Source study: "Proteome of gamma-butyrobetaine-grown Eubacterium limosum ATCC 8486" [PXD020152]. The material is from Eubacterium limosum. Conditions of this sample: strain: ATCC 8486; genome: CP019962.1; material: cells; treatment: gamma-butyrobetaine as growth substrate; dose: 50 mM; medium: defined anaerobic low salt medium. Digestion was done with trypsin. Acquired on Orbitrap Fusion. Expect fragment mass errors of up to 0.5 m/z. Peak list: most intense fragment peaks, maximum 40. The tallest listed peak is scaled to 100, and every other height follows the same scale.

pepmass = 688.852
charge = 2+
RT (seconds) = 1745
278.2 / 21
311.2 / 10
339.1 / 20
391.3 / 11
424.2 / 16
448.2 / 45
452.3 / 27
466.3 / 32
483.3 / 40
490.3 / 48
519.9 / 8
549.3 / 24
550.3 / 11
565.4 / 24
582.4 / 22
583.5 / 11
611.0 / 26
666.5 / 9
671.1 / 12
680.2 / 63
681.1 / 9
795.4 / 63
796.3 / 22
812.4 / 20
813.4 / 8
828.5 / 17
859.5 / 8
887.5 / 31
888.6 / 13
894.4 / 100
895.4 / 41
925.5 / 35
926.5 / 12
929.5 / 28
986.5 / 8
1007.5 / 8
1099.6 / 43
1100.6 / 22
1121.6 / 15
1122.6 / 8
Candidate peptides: {"(pyro)-QVGAILQGHPDMK": 0.90, "GVVNIVDMTGSER": 0.05}
Mods: cyclisation to pyroglutamate on the N-terminus; Theoretical neutral mass: 1375.6918 Da; Bonds covered: 5 of 12; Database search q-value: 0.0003; Measured neutral mass: 1375.689 Da; Residues the ladder does not order: Q1-A4, Q7-H9, P10-D11, M12-K13
Matched peaks, assuming the first: 278.2 y2+, 311.2 a4+, 339.1 b4+, 424.2 a5+, 452.3 b5+, 490.3 y4+, 519.9 y9++, 565.4 b6+, 680.2 precursor-H2O++, 795.4 y7-NH3+, 796.3 y7-NH3+ M+1, 812.4 y7+, 813.4 y7+ M+1, 859.5 a9+, 887.5 b9+, 888.6 b9+ M+1, 925.5 y8+, 926.5 y8+ M+1, 1099.6 b11+, 1100.6 b11+ M+1